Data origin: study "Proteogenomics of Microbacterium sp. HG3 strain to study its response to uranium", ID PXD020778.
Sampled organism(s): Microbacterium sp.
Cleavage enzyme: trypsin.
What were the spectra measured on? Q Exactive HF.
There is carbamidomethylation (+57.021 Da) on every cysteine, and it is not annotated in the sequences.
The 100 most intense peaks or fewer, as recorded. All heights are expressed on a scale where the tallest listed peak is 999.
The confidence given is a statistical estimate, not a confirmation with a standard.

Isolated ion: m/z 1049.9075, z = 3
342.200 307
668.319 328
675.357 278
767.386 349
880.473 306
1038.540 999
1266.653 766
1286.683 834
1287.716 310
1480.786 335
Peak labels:
* 668.319 = y6
* 767.386 = y7
* 880.473 = y8
* 1038.540 = y10
* 1266.653 = y12
* 1480.786 = y14
Possible identities:
1. IVAGDVAESLKDKELVTLDISALVAGAMYR: 60%